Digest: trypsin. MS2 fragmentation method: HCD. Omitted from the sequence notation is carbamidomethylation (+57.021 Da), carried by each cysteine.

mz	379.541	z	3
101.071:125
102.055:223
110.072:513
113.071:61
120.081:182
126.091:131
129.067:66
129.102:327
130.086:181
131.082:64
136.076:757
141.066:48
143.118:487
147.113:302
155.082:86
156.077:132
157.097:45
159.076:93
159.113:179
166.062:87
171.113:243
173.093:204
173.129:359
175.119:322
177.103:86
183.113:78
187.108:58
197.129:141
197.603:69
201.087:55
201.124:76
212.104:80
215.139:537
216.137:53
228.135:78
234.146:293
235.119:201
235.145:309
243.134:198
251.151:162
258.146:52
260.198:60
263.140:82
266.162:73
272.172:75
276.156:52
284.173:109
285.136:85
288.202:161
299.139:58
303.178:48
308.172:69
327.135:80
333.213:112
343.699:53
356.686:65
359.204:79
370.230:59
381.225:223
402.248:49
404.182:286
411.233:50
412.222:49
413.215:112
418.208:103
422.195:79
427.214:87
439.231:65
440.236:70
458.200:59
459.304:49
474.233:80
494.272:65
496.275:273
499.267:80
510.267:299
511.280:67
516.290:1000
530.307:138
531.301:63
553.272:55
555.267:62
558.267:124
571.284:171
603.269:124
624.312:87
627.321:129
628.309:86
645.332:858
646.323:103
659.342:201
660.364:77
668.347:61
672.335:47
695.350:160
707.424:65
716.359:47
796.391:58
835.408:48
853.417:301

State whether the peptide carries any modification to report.
Modifications to report: none.

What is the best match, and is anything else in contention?
LGLGTANPHEK
Est. probability: 0.99
Alternatives: none

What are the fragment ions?
imm. E (102.055), imm. H (110.072), y1-H2O+ (129.102), y1-NH3+ (130.086), a2+ (143.118), y1+ (147.113), b2+ (171.113), int(GLG) (228.135), y2-H2O+ (258.146), y2+ (276.156), y3+ (413.215), y8-H2O++ (418.208), y8++ (427.214), y4+ (510.267), y5+ (624.312), y6+ (695.350), y7+ (796.391), y8-H2O+ (835.408), y8+ (853.417)

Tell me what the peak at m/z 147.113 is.
At m/z 147.113: y1+, corresponding to the last residue (K), charge 1+.

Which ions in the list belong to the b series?
b2.

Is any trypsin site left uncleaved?
Count: 0.